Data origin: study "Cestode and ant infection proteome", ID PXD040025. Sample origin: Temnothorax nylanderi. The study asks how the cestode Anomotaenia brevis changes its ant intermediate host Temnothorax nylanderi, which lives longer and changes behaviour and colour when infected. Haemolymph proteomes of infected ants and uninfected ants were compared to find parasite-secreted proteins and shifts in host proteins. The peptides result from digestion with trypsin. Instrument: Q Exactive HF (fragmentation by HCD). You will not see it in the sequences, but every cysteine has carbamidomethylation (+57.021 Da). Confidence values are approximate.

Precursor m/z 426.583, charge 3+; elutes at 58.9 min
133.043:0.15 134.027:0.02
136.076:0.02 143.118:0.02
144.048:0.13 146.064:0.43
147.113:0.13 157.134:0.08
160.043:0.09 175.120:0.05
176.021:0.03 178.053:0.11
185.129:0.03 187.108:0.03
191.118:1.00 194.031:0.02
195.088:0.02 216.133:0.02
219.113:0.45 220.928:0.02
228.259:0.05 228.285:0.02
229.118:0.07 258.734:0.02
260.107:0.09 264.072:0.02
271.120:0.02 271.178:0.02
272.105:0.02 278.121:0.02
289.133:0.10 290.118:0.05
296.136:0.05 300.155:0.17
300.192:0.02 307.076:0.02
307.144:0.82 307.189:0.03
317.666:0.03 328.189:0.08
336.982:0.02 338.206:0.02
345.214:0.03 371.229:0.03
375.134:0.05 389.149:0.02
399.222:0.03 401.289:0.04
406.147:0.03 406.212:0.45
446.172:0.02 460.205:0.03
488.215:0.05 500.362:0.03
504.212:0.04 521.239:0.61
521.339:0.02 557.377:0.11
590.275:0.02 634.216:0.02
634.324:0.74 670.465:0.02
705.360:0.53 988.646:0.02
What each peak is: y1 = 175.120 | y3 = 401.289 | y4 = 500.362 | y5 = 557.377 | y6 = 670.465 | b2 = 195.088 | b3 = 296.136 | y2-NH3 = 271.178 | b6-H2O = 590.275
Proposed sequence: GHTPSQIGVILR [0.90]
Cleavages seen: 7 of 11 | Protein: Small ribosomal subunit protein uS15 (LOC112462235, A0A6J1QRR9) | Location: 44-55 | Neutral mass: 1276.727 Da | Order taken from the database: G1-H2, P4-Q6